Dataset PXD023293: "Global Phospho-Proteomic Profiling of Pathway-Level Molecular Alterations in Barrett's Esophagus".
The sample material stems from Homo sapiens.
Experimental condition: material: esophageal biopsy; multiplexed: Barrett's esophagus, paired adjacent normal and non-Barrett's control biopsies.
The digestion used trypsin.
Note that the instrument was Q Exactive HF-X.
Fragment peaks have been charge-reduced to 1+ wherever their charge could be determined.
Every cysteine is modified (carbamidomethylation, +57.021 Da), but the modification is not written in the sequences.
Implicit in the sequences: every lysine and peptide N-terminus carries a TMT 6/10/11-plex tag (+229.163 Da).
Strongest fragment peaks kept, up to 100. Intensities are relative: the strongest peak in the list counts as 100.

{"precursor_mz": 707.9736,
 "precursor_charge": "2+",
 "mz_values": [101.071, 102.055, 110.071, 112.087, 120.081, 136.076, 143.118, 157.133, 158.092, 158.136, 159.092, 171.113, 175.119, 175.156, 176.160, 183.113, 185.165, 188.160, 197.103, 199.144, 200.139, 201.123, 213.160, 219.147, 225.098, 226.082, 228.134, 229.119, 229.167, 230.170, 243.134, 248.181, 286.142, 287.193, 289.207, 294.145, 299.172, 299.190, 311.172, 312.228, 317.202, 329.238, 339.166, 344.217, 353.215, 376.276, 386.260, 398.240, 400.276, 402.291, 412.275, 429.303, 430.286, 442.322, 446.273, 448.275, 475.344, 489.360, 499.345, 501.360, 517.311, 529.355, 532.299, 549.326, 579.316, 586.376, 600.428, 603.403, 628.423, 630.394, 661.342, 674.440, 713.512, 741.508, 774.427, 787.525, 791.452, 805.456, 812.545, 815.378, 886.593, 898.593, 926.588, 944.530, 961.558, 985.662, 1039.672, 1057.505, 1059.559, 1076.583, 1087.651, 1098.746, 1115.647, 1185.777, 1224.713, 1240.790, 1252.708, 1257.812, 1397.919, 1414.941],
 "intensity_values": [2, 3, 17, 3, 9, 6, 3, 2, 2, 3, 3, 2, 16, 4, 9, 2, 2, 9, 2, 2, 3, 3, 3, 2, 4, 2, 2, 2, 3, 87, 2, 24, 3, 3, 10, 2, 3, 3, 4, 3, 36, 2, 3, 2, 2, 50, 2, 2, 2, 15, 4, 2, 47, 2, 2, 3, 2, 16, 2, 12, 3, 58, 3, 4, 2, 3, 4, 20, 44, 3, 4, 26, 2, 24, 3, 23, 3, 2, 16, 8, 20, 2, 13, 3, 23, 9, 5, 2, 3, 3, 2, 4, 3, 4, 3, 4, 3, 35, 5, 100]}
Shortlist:
1) SLVVLANIK 99%
Elemental formula: C60[13C]8H121N13[15N]2O16
Calculated mass: 1413.9325 Da
Precursor mass error: +0.1 ppm
Share of listed intensity explained: 69%
Bond coverage: 8 of 8
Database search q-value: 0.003
Taxon: Homo sapiens
Neutral mass: 1413.933 Da
Cleavage: one end was not made by the enzyme
Order not shown by the fragments: none
Assignments: 1414.94 = parent | 230.17 = cleaved tag | 529.36 = b3 | 376.28 = y1 | 430.29 = b2 | 628.42 = b4 | 317.20 = b1 | 674.44 = y4 | 741.51 = b5 | 787.53 = y5 | 603.40 = y3 | 886.59 = y6 | 812.55 = b6 | 489.36 = y2 | 402.29 = a2 | 926.59 = b7 | 501.36 = a3 | 289.21 = a1 | 985.66 = y7 | 1039.67 = b8 | 1098.75 = y8 | 600.43 = a4 | 412.28 = b2-18 | 299.17 = int LAN | 213.16 = int LV | 312.23 = int LVV | 200.14 = int NI-28 | 586.38 = y3-17 | 185.17 = int LV-28 | 398.24 = int VLAN | 228.13 = int NI | 713.51 = a5 | 898.59 = a7 | 199.14 = int VV